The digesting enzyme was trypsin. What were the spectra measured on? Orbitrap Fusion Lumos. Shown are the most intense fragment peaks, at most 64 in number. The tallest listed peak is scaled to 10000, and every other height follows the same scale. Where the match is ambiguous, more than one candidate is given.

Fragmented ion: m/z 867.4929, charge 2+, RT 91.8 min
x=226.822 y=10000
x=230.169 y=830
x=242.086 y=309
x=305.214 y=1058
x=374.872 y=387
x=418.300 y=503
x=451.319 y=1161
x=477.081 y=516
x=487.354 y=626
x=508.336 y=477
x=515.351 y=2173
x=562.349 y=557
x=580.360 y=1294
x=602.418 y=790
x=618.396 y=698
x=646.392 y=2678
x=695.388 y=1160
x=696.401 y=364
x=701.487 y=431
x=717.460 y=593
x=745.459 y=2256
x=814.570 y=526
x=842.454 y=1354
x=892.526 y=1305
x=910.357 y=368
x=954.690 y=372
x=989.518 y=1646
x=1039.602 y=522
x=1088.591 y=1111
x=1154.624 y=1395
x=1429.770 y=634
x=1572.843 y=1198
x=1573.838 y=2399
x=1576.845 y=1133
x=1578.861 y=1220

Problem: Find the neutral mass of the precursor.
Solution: (m/z − 1.00728) × 2 = 1732.971 Da.

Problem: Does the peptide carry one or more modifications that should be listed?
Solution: Yes, modified as follows: a TMTpro tag on the N-terminus and a TMTpro tag on K9.

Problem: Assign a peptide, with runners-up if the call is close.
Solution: [TMTpro]-PLMVFFDEK[TMTpro] (99%)

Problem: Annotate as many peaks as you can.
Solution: 646.392 = b3; 745.459 = b4; 515.351 = b2; 989.518 = y5; 1154.624 = b7; 842.454 = y4; 892.526 = b5; 580.360 = y2; 451.319 = y1; 695.388 = y3; 1088.591 = y6; 305.214 = tag ion; 618.396 = a3; 487.354 = a2; 717.460 = a4; 562.349 = y2-18; 1039.602 = b6